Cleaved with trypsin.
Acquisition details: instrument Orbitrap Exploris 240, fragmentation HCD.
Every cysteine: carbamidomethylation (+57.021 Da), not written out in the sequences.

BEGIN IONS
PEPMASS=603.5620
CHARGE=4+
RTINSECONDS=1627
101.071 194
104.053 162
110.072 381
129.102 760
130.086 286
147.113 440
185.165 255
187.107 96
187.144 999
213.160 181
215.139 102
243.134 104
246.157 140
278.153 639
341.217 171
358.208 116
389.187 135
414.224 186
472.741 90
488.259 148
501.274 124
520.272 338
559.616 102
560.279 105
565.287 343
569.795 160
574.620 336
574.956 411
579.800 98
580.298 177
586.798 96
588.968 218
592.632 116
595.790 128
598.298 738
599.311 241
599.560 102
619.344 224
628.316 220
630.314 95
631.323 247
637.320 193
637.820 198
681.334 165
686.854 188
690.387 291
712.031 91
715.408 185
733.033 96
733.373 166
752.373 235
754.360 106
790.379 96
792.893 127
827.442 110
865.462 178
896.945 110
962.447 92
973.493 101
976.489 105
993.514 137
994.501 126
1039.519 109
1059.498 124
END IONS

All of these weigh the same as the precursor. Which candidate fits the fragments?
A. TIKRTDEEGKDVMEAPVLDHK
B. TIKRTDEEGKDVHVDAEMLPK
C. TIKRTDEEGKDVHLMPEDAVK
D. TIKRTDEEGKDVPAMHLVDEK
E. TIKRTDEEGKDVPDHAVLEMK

Option E: TIKRTDEEGKDVPDHAVLEMK.

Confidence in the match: 99%
Fragment ions: [(147.11, "y1"), (278.15, "y2"), (520.27, "y4"), (619.34, "y5"), (690.39, "y6"), (827.44, "y7"), (414.22, "y7^2"), (1039.52, "y9"), (569.80, "y10^2"), (733.03, "y19^3"), (215.14, "b2"), (715.41, "b6"), (358.21, "b6^2"), (973.49, "b8"), (579.80, "b10^2"), (637.32, "b11^2"), (686.85, "b12^2"), (792.89, "b14^2"), (574.62, "b15^3"), (896.95, "b16^2"), (598.30, "b16^3"), (631.32, "b17^3"), (712.03, "b19^3"), (129.10, "y1-18"), (130.09, "y1-17"), (389.19, "y3-18"), (628.32, "b11-18^2"), (994.50, "b18-17^2"), (187.14, "a2"), (599.31, "prec-17^4"), (185.17, "int(VL-28)"), (213.16, "int(VL)"), (243.13, "int(LE)"), (501.27, "int(KRTD)"), (104.05, "immonium M"), (110.07, "immonium H"), (574.96, "b15^3 13C"), (599.56, "prec-17^4 13C"), (637.82, "b11^2 13C"), (733.37, "y19^3 13C")]